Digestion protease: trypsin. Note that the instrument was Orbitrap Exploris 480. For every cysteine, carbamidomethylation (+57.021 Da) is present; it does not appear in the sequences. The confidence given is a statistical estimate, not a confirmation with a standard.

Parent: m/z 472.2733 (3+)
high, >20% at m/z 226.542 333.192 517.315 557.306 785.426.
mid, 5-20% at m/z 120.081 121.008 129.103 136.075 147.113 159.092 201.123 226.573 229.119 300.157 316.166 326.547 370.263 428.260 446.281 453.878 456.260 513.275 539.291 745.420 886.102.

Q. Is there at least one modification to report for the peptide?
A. No modifications to list.

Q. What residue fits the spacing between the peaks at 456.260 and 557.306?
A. A residue mass of 101.048, that of threonine (T), matches the observed gap of 101.046.

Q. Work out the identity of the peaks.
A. y1 +K at 147.113; y2 +W at 333.192; y3 +L at 446.281; y4 +A at 517.315; y6 +DI at 745.420; b4 at 456.260; b5 +T at 557.306; b7 +ID at 785.426; y1-18 at 129.103; y2-17 at 316.166; b5-18 at 539.291; a4 at 428.260; ID-28 internal at 201.123; ID internal at 229.119; DIA internal at 300.157; Imm-W at 159.092

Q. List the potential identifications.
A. ERGITIDIALWK
Conf.: 99%

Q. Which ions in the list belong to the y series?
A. y1, y2, y3, y4 and y6.

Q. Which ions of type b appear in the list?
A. b4, b5 and b7.